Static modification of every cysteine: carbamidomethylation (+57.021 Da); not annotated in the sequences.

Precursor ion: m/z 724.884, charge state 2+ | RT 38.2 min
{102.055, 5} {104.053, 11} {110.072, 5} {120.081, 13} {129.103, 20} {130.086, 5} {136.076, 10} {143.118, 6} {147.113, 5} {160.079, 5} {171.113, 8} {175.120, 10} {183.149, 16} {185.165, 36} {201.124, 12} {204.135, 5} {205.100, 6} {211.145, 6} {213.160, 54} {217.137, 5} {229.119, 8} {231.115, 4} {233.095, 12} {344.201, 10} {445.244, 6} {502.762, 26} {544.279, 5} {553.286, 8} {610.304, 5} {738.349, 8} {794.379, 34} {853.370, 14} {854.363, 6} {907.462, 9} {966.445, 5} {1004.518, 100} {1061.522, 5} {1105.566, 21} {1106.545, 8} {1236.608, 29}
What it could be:
* IVMTPIGTNFAER [secure]
Backbone bonds with an ion: 6 of 12; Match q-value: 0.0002; Protein: Pyridine nucleotide-disulfide oxidoreductase (ANACAC_01731, B0MDT8); Protein positions: 29-41; Stretches of unproven order: I1-V2, G7-E12
Assignments: E immonium at 102.055; M immonium at 104.053; F immonium at 120.081; int IG-28 at 143.118; int IG at 171.113; y1 at 175.120; int PI-28 at 183.149; a2 at 185.165; int MT-28 at 205.100; int PI at 211.145; b2 at 213.160; int VM at 231.115; int MT at 233.095; b3 at 344.201; b4 at 445.244; y9^2 at 502.762; y10-18^2 at 544.279; y10^2 at 553.286; y7 at 794.379; y8 at 907.462; y9 at 1004.518; y10 at 1105.566; y11 at 1236.608

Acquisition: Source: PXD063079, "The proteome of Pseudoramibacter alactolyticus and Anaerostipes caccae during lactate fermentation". Organisms in this study: Anaerostipes caccae and Pseudoramibacter alactolyticus. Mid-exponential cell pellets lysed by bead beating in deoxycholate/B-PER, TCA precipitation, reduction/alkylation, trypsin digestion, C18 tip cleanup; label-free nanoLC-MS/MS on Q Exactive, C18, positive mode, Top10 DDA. Experimental condition: material: cells; time: mid-exponential phase. The sample was digested using trypsin. The spectra come from Q Exactive, and fragmentation was by HCD.